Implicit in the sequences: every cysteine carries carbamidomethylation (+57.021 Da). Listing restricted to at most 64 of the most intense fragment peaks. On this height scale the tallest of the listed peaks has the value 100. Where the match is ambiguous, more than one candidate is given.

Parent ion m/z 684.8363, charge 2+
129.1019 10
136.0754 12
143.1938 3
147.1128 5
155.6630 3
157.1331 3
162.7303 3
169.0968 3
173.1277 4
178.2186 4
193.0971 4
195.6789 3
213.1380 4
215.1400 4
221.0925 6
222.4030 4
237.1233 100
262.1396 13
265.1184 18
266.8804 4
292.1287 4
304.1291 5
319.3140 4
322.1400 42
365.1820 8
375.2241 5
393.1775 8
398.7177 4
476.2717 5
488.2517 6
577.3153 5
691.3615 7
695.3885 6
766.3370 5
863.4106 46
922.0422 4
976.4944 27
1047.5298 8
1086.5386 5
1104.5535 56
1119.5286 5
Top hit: TYGALGDNTTIDK
Confidence in the match: firm, 99%
Runners-up: none close
Elemental formula: C58H93N15O23
Backbone bonds with an ion: 10 of 12
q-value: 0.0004
Protein match: Regulator of chromosome condensation, RCC1 (Fjoh_1189, A5FKP6)
Location: 248-260
Species: Flavobacterium johnsoniae
Residues whose order the peaks leave open: T1-Y2, G6-D7
Assigned peaks:
* 129.10 = y1-H2O
* 136.08 = Imm-Y
* 147.11 = y1
* 193.10 = int(YG-CO)
* 215.14 = int(TI)
* 221.09 = int(YG)
* 237.12 = a2
* 262.14 = y2
* 265.12 = b2
* 292.13 = int(YGA)
* 304.13 = b3-H2O
* 322.14 = b3
* 365.18 = a4
* 375.22 = y3
* 393.18 = b4
* 476.27 = y4
* 488.25 = b5-H2O
* 577.32 = y5
* 691.36 = y6
* 863.41 = y8
* 976.49 = y9
* 1047.53 = y10
* 1086.54 = y11-H2O
* 1104.55 = y11

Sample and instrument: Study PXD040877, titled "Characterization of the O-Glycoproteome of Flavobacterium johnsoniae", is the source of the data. Sample from Flavobacterium johnsoniae UW101. The sample: strain: UW101; extract: SDS-PAGE gel bands, trypsin digest. Digestion enzyme: trypsin. For these measurements the instrument was Orbitrap Fusion Lumos.